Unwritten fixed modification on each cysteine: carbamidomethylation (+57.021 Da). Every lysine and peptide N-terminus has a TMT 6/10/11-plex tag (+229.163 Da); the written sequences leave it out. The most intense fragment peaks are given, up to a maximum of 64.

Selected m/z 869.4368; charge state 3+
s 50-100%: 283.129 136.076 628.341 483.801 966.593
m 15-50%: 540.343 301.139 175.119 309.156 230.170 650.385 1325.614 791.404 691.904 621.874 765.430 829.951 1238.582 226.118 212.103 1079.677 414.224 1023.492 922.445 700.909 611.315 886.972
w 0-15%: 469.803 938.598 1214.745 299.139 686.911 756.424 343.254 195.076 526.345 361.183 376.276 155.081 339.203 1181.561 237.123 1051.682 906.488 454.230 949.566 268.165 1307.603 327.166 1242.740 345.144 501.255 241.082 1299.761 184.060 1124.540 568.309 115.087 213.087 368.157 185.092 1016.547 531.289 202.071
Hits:
1. LRPVAAEIYGTEENPQTYYY: 0.99
Mods: only the fixed ones | Formula: C117[13C]4H177N26[15N]O37 | Theoretical neutral mass: 2605.2903 Da | Explained intensity: 47% | Backbone bonds with an ion: 10 of 19 | Precursor neutral mass: 2605.289 Da | Termini: one end was not made by the enzyme | Order taken from the database: R2-E7, P15-Y18
Interpreted peaks: y(2) (345.14), b(1) (343.25), b(7) (966.59), b(7) 2+ (483.80), b(8) (1079.68), b(8) 2+ (540.34), b(9) (1242.74), b(9) 2+ (621.87), b(10) (1299.76), b(10) 2+ (650.39), b(11) 2+ (700.91), b(12) 2+ (765.43), b(13) 2+ (829.95), b(14) 2+ (886.97), b(7)-NH3 (949.57), b(11)-H2O 2+ (691.90), b(12)-H2O 2+ (756.42), a(7) (938.60), a(8) (1051.68), a(9) (1214.75), internal PVA (268.17), internal PQT-H2O (309.16), internal PQT (327.17), internal PVAA (339.20), immonium Y (136.08), cleaved tag (230.17)

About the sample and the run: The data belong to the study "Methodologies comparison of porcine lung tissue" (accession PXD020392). Derived from Sus scrofa domesticus. Conditions of this sample: material: lung tissue; tmt mix: control and hydrogen sulfide inhalation lung samples; fraction: fraction 4. enzyme=trypsin. For these measurements the instrument was Orbitrap Fusion Lumos and fragmentation was done by HCD.